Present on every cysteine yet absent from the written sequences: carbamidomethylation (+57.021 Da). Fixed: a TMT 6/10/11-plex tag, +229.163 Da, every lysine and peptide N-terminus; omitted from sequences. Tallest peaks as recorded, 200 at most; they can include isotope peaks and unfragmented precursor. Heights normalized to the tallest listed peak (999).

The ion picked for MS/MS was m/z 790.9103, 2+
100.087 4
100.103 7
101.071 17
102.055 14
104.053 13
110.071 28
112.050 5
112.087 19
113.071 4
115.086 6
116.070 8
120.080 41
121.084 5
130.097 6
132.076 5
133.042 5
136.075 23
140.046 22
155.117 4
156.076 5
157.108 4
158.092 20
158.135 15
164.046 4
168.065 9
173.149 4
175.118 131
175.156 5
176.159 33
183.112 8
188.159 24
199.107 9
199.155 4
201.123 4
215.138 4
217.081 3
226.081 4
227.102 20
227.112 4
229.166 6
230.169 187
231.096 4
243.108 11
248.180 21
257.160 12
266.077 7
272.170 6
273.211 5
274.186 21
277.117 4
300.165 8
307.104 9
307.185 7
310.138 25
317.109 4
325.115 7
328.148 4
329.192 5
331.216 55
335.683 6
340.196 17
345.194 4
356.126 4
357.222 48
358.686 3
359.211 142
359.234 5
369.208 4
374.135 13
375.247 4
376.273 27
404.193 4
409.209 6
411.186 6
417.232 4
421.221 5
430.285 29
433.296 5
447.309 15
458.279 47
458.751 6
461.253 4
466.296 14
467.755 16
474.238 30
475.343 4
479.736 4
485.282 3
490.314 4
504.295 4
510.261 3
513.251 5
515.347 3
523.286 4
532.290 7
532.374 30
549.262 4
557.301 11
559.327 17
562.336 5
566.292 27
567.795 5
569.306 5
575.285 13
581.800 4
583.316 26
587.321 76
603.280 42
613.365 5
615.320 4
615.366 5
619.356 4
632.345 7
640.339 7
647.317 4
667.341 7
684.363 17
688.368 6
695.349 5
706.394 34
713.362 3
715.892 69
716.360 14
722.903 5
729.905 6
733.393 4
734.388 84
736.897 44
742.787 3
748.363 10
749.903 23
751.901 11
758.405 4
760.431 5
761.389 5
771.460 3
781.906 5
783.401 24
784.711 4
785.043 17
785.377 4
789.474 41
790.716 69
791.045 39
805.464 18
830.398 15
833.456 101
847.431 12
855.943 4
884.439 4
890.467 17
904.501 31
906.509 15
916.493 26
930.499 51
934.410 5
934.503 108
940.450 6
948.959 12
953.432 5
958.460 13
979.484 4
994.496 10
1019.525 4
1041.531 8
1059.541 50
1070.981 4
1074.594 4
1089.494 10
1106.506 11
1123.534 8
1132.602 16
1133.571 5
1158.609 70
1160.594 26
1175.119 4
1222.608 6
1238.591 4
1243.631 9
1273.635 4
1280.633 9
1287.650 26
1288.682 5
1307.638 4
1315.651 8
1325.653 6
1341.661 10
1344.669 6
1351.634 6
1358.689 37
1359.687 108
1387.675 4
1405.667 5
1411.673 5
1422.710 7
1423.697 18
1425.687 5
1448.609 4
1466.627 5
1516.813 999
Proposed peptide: EVEFVTPEM(ox)VR (99%)
Mods: oxidation on M9
Formula: C67[13C]4H114N15[15N]O22S
Precursor error: -3.7 ppm
Intensity explained: 39%
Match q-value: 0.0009
Protein: Peroxisomal multifunctional enzyme type 2 (NEMVEDRAFT_v1g217427, A7STV7)
Location: 261-271
Species: Nematostella vectensis
Precursor neutral mass: 1579.806 Da
What each peak is: 175.118 [y1]; 274.186 [y2]; 421.221 [y3]; 647.317 [y5]; 748.363 [y6]; 847.431 [y7]; 994.496 [y8]; 1123.534 [y9]; 1222.608 [y10]; 359.211 [b1]; 458.279 [b2]; 587.321 [b3]; 734.388 [b4]; 833.456 [b5]; 934.503 [b6]; 1160.594 [b8]; 1307.638 [b9]; 157.108 [y1-H2O]; 158.092 [y1-NH3]; 257.160 [y2-NH3]; 357.222 [y3-CH4SO]; 404.193 [y3-NH3]; 583.316 [y5-CH4SO]; 684.363 [y6-CH4SO]; 830.398 [y7-NH3]; 930.499 [y8-CH4SO]; 1059.541 [y9-CH4SO]; 1106.506 [y9-NH3]; 1158.609 [y10-CH4SO]; 569.306 [b3-H2O]; 916.493 [b6-H2O]; 1243.631 [b9-CH4SO]; 331.216 [a1]; 430.285 [a2]; 559.327 [a3]; 706.394 [a4]; 805.464 [a5]; 906.509 [a6]; 1132.602 [a8]; 781.906 [precursor-H2O^2]; 310.138 [internal TPE-H2O]; 328.148 [internal TPE]; 356.126 [internal PEM(ox)-H2O]; 374.135 [internal PEM(ox)]; 102.055 [imm(E)]; 104.053 [imm(M)]; 112.087 [imm(R-NH3)]; 120.080 [imm(F)]; 230.169 [whole tag]; 121.084 [imm(F) isotope]

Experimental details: The sample comes from Nematostella vectensis. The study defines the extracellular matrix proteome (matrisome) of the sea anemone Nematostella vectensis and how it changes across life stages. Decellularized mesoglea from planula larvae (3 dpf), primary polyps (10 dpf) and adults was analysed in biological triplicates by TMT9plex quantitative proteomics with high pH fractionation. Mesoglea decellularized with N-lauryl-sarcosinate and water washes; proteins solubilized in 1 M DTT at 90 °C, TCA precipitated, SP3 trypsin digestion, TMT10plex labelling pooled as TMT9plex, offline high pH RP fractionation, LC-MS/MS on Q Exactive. Sample conditions: material: decellularized mesoglea (extracellular matrix). Proteins were proteolysed with trypsin. The measurements were made on Q Exactive.